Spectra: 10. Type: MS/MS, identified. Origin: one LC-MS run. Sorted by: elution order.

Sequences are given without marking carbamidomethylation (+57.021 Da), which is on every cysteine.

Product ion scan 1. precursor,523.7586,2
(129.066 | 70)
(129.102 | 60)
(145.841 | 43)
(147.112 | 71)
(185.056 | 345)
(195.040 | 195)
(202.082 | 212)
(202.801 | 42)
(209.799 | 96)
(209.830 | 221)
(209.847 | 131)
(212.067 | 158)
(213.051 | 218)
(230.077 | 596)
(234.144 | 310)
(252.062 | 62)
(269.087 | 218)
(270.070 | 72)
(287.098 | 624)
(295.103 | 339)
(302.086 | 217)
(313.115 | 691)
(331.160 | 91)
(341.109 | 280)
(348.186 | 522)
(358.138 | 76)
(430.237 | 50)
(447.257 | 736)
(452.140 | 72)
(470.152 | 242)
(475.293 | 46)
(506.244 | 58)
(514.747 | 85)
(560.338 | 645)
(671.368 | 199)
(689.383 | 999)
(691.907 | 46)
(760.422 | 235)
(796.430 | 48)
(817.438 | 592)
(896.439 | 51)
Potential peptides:
* DNGAEIVNSK 99%
Modifications: none | Measured neutral mass: 1045.503 Da
Explained peaks: internal-GA 129.066, y1-H2O 129.102, y1 147.112, a2 202.082, b2-H2O 212.067, b2-NH3 213.051, b2 230.077, y2 234.144, b3-H2O 269.087, b3-NH3 270.070, b3 287.098, y3-NH3 331.160, b4-NH3 341.109, y3 348.186, b4 358.138, y4 447.257, b5-NH3 470.152, precursor-H2O(2+) 514.747, y5 560.338, y6-H2O 671.368, y6 689.383, y7 760.422, y8 817.438

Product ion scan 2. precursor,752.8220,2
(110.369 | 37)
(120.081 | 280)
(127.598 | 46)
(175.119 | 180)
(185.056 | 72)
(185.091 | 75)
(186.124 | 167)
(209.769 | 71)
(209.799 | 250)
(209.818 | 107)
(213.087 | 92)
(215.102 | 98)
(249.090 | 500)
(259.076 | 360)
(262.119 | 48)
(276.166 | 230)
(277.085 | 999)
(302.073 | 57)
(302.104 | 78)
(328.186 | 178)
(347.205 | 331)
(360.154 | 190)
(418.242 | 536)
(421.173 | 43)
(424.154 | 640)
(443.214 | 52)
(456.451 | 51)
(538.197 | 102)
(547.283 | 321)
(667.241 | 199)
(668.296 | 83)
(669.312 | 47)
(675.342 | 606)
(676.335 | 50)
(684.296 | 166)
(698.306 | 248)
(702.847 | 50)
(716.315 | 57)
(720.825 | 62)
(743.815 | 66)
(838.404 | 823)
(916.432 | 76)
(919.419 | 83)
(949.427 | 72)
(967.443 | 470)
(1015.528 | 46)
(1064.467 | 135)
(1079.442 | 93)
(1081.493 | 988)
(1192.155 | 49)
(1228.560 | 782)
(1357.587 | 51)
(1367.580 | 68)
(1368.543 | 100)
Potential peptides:
* M(+15.99)EFNEYQEAATR 99%
Modifications: oxidation on M1 | Measured neutral mass: 1503.629 Da
Explained peaks: immonium F 120.081, y1 175.119, b2-CH4SO 213.087, a2 249.090, b2-H2O 259.076, internal-FN 262.119, y2 276.166, b2 277.085, y3 347.205, b3-CH4SO 360.154, y4 418.242, internal-EYQ 421.173, b3 424.154, b4 538.197, y5 547.283, b5 667.241, y6 675.342, precursor-CH4SO(2+) 720.825, precursor-H2O(2+) 743.815, y7 838.404, y8 967.443, y9-NH3 1064.467, y9 1081.493, y10 1228.560

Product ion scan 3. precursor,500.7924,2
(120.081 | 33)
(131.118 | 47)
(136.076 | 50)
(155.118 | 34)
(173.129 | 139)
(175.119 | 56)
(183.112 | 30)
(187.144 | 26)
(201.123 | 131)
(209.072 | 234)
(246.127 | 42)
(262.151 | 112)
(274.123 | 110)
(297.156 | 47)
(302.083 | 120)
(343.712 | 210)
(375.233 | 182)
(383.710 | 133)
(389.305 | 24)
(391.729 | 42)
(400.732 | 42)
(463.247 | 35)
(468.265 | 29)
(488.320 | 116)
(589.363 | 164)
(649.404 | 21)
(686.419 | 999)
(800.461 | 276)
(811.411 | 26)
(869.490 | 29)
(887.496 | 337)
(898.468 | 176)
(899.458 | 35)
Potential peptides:
* ISNPTILSR 99%
Modifications: none | Measured neutral mass: 999.570 Da
Explained peaks: a2 173.129, y1 175.119, b2-H2O 183.112, b2 201.123, y2 262.151, b3-H2O 297.156, y6(2+) 343.712, y3 375.233, y7-H2O(2+) 391.729, y7(2+) 400.732, y4 488.320, y5 589.363, y6 686.419, y7 800.461, y8-H2O 869.490, y8 887.496

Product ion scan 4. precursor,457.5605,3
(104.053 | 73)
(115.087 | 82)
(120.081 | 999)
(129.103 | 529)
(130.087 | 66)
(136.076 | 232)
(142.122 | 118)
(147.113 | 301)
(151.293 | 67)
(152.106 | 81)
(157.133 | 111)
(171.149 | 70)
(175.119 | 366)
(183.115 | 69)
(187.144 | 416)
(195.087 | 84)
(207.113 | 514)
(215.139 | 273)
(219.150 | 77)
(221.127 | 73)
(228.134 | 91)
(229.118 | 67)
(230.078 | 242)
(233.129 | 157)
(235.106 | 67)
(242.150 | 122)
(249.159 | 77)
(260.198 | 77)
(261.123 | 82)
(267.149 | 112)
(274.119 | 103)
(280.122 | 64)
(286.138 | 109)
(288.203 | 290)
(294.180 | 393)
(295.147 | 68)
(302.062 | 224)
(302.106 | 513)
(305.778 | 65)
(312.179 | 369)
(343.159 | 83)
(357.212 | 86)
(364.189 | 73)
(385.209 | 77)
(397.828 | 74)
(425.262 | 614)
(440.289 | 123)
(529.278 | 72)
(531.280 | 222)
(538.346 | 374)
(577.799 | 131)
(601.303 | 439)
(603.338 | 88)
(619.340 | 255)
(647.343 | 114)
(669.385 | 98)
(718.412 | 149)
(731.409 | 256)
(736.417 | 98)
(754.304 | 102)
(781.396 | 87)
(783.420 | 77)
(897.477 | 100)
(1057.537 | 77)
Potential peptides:
* INDMNNMIIHR 99%
Modifications: none | Measured neutral mass: 1369.660 Da
Explained peaks: immonium M 104.053, y1 175.119, b2 228.134, y2-NH3 295.147, y2 312.179, b3 343.159, y3 425.262, y4 538.346, y5 669.385, y6 783.420, y7 897.477

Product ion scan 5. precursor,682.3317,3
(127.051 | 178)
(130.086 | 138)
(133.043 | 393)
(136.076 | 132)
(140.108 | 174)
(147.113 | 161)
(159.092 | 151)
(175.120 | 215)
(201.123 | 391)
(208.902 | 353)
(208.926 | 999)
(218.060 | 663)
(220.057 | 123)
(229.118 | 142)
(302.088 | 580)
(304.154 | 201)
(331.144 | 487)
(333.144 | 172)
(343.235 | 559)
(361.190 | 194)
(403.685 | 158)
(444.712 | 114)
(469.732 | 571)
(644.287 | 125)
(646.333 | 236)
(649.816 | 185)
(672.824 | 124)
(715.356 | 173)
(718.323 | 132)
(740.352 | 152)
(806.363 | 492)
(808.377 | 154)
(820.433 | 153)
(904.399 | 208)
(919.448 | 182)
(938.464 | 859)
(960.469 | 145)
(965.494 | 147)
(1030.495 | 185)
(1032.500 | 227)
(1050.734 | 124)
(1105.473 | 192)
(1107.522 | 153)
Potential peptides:
* FRGDGLCISTPTGSTAYNK 90%
Modifications: only the fixed ones | Measured neutral mass: 2043.973 Da
Explained peaks: y1-NH3 130.086, immonium C(cam) 133.043, immonium Y 136.076, y1 147.113, internal-GLC 331.144, b7(2+) 403.685, y9(2+) 469.732, b6 646.333, b13-H2O(2+) 672.824, y7 740.352, b7 806.363, b8 919.448, y9 938.464, b10 1107.522

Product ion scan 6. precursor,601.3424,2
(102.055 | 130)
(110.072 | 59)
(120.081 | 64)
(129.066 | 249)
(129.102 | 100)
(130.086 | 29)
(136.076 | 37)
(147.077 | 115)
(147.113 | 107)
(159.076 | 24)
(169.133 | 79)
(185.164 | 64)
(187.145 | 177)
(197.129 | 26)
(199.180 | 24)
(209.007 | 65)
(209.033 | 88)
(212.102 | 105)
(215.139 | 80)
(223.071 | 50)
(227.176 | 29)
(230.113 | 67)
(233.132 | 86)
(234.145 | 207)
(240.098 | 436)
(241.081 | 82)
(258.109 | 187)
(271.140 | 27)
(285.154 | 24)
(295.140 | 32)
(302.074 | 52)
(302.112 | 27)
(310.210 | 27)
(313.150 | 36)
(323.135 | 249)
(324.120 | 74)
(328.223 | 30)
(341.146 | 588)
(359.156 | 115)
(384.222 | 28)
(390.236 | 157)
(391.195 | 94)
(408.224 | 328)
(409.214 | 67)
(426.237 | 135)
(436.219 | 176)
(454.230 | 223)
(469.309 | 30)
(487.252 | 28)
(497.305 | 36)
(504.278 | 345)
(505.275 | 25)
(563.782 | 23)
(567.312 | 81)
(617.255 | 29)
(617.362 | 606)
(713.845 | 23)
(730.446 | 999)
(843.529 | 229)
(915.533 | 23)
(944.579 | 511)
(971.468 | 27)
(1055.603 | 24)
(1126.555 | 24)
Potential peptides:
* EQTILLNGVSK 99%
Modifications: none | Measured neutral mass: 1200.670 Da
Explained peaks: a1 102.055, y1-H2O 129.102, y1-NH3 130.086, y1 147.113, internal-TI-CO 187.145, internal-TI-H2O 197.129, internal-IL-CO 199.180, internal-TI 215.139, internal-IL 227.176, a2 230.113, y2 234.145, b2-H2O 240.098, b2-NH3 241.081, b2 258.109, internal-NGV 271.140, internal-LNG 285.154, internal-TIL 328.223, b3-H2O 341.146, b3 359.156, internal-LNGV 384.222, y4 390.236, b4-H2O 454.230, y5-NH3 487.252, y5 504.278, b5-H2O 567.312, y6 617.362, y7 730.446, y8 843.529, y9 944.579, y10-NH3 1055.603

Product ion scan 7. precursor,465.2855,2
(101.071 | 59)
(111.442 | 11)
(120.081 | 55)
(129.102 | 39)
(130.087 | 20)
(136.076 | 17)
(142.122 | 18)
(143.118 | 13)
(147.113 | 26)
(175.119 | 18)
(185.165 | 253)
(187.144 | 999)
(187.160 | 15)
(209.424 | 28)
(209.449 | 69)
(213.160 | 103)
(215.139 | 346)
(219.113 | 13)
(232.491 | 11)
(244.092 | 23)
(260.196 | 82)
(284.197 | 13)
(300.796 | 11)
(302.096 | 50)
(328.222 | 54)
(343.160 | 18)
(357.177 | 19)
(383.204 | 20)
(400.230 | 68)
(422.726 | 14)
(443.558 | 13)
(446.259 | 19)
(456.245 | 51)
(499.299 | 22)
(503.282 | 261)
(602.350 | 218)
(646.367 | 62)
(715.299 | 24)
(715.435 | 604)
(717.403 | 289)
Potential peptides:
* TILVGGELK 99%
Modifications: none | Measured neutral mass: 928.556 Da
Explained peaks: y1-H2O 129.102, y1-NH3 130.087, y1 147.113, internal-LV-CO 185.165, a2 187.144, internal-LV 213.160, b2 215.139, internal-GGE 244.092, y2 260.196, b3 328.222, internal-VGGE 343.160, internal-GGEL 357.177, y4 446.259, y5 503.282, y6 602.350, y7 715.435

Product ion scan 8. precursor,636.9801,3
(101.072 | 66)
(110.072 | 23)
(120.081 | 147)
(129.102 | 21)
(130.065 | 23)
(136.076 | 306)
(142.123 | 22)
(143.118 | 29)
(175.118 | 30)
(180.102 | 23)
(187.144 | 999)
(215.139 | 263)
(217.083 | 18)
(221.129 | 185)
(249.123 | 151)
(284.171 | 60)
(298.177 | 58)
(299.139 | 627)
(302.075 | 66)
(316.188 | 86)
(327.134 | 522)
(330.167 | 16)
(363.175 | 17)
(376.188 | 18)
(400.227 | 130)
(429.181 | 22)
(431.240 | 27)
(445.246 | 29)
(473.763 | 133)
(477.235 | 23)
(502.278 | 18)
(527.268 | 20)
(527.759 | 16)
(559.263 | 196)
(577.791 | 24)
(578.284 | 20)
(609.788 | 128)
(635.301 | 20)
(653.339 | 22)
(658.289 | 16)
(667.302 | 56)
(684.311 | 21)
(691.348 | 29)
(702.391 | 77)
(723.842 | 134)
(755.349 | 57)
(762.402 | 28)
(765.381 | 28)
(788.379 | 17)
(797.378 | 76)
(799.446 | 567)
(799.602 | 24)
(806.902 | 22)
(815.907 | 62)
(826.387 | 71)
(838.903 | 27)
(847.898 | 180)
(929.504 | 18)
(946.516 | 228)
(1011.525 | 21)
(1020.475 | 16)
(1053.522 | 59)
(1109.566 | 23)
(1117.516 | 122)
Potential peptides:
* TITFLDTPGHAAFTNM(+15.99)R 99%
Modifications: oxidation on M16 | Measured neutral mass: 1907.918 Da
Explained peaks: immonium H 110.072, immonium F 120.081, y1 175.118, a2 187.144, b2 215.139, internal-DT 217.083, internal-TF-CO 221.129, internal-TF 249.123, b3-H2O 298.177, b3 316.188, internal-LDT 330.167, internal-PGHA 363.175, internal-FLD 376.188, b4-H2O 445.246, internal-TFLD 477.235, y10(2+) 559.263, b11(2+) 577.791, y11(2+) 609.788, y12-CH4SO(2+) 635.301, y12-H2O(2+) 658.289, y12(2+) 667.302, y5 684.311, y6-CH4SO 691.348, y13(2+) 723.842, y6 755.349, y14-CH4SO(2+) 765.381, y14-H2O(2+) 788.379, y14(2+) 797.378, y15-CH4SO(2+) 815.907, y7 826.387, y15-H2O(2+) 838.903, y15(2+) 847.898, y9 1020.475, y10-CH4SO 1053.522, y10 1117.516

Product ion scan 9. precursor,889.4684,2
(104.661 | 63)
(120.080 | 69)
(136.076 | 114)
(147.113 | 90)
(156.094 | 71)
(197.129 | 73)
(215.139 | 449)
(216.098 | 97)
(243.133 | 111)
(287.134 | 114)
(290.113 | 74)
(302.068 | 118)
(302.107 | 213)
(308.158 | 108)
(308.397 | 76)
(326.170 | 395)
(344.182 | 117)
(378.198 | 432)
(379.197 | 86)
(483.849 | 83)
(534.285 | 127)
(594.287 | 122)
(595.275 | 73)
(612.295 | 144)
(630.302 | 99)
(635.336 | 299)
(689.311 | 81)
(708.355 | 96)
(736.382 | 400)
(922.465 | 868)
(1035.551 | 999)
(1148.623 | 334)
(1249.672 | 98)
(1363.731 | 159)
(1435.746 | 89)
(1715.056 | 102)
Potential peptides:
* ELTANTIIWTTGVSGSK 99%
Modifications: none | Measured neutral mass: 1776.922 Da
Explained peaks: y1 147.113, a2 215.139, internal-NT 216.098, b2 243.133, internal-TAN 287.134, b3-H2O 326.170, b3 344.182, y4 378.198, y6 534.285, b6-H2O 612.295, b6 630.302, y7 635.336, y8 736.382, y9 922.465, y10 1035.551, y11 1148.623, y12 1249.672, y13 1363.731

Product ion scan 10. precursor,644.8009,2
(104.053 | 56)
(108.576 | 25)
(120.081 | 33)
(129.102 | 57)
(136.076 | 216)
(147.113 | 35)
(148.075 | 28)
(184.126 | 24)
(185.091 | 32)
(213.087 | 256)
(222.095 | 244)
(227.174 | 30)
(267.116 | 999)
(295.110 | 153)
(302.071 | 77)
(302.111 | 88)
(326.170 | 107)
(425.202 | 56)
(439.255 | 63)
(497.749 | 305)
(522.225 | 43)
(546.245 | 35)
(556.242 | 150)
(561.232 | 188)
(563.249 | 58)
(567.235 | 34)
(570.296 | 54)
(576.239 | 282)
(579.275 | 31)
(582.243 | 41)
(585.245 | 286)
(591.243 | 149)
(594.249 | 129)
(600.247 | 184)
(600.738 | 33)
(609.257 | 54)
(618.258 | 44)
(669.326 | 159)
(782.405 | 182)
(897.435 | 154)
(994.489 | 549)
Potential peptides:
* MYPDILMYDK 99%
Modifications: none | Measured neutral mass: 1287.587 Da
Explained peaks: immonium M 104.053, y1-H2O 129.102, immonium Y 136.076, y1 147.113, internal-PD-CO 185.091, internal-PD 213.087, internal-IL 227.174, a2 267.116, b2 295.110, internal-PDI 326.170, y3 425.202, internal-PDIL 439.255, y8(2+) 497.749, y4 556.242, internal-PDILM 570.296, y9(2+) 579.275, y5 669.326, y6 782.405, y7 897.435, y8 994.489

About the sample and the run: The sample: organism: Liquorilactobacillus hordei; strain: TMW 1.1822; material: whole culture cells; treatment: none (single culture); time: 10 hour; medium: water kefir medium. Cleaved with trypsin. Fragment spectra were generated by HCD and measured on Q Exactive HF.